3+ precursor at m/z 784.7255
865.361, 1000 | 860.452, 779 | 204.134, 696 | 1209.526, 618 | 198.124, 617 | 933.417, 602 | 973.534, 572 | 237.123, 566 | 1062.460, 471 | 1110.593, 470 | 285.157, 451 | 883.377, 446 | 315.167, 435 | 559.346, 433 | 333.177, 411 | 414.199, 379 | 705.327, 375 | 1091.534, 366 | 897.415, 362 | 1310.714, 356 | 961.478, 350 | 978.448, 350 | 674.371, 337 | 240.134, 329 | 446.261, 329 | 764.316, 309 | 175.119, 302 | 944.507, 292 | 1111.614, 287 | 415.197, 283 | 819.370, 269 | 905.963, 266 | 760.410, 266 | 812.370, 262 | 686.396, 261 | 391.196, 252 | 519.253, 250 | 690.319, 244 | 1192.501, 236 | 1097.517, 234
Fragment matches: 204.134 -> y(2) +GK; 333.177 -> y(3) +E; 446.261 -> y(4) +L; 559.346 -> y(5) +L; 674.371 -> y(6) +D; 860.452 -> y(7) +W; 973.534 -> y(8) +L; 1110.593 -> y(9) +H; 1310.714 -> y(11) +SI; 905.963 -> y(15)++; 1091.534 -> y(18)++ +NEQ; 285.157 -> b(2) +[+57.0215]-LN; 414.199 -> b(3) +E; 705.327 -> b(5) +QY; 690.319 -> b(11)++; 897.415 -> b(14)++ +LWD; 315.167 -> y(3)-H2O; 961.478 -> y(16)-NH3++; 415.197 -> int(LWD)
Sequence: [+57.0215]-LNEQYEHASIHLWDLLEGK (highly likely, 85%)
Formula: C106H158N28O33 | Calculated mass: 2351.1546 Da | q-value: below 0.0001 | From protein: Caprin-1 (CAPRIN1, Q14444) | Position in protein: 203-221 | Observed mass: 2351.155 Da | Residues whose order the peaks leave open: E6-A8, S9-I10, G18-K19

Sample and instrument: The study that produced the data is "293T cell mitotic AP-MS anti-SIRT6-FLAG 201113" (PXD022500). organism=Homo sapiens. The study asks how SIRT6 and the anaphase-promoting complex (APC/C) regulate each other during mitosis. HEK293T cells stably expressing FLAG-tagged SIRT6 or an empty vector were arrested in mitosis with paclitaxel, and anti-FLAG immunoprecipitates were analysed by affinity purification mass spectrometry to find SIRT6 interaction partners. The sample: strain: HEK293T; material: cells; treatment: paclitaxel (mitotic arrest); time: mitosis; medium: DMEM with 10% fetal bovine serum; extract: anti-FLAG immunoprecipitation, in-gel digest. Digestion protease: trypsin. The peptide ions were fragmented by HCD; the mass spectrometer was Q Exactive HF.